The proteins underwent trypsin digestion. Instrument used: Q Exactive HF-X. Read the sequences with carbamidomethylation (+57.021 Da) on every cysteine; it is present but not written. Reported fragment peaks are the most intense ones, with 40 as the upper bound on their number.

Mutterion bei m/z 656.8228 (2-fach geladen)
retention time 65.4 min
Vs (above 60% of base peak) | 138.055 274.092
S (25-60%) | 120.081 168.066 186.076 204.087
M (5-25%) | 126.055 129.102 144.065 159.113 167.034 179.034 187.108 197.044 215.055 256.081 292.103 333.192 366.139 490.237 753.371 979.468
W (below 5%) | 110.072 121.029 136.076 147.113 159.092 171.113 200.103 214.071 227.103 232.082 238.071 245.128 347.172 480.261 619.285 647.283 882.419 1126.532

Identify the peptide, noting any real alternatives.
- SVFPESWFWK, almost certain

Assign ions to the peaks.
F immonium = 120.081 | a2 = 159.113 | y7 = 979.468 | b2 = 187.108 | y7²⁺ = 490.237 | y1-H2O = 129.102 | y5 = 753.371 | y2 = 333.192 | y6 = 882.419 | y8 = 1126.532 | y1 = 147.113 | y3 = 480.261 | internal-PESWF = 647.283 | W immonium = 159.092

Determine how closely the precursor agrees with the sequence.
The theoretical m/z is 656.8217, which gives an error of +1.7 ppm.

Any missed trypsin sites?
It has none.

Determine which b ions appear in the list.
b2.

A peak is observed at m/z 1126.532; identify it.
m/z 1126.532 is y8: the last 8 residues (FPESWFWK), charge 1+.